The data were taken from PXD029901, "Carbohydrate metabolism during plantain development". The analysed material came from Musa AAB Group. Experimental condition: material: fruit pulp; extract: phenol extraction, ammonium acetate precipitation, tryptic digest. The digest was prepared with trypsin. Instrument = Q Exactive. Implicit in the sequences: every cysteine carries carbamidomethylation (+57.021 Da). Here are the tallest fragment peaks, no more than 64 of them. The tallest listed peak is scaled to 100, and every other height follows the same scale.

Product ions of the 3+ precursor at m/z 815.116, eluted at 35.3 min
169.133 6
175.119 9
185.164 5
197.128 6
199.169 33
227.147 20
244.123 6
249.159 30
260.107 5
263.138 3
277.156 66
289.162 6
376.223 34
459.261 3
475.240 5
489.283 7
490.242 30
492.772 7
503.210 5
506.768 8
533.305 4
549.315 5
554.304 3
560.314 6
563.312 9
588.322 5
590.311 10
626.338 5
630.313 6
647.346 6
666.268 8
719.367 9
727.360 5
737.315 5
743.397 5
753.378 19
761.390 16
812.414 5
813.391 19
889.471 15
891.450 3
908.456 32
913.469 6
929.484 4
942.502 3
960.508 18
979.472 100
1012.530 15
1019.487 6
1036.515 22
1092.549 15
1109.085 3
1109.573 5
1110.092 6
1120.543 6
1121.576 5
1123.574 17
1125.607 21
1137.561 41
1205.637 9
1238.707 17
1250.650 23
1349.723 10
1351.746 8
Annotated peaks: 590.311 is y6 | 753.378 is y7 +Y | 979.472 is y9 +PE | 490.242 is y9++ | 1092.549 is y10 +L | 1205.637 is y11 +L | 1109.085 is y21++ | 1238.707 is b12
Ranking:
- LIPVSVKEGDTVLLPEYGGTEVK - 90%
Calculated monoisotopic mass: 2442.3258 Da | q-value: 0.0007 | Precursor neutral mass: 2442.326 Da | Order not fixed by the main ion series: P3-V12, P15-E16, G18-K23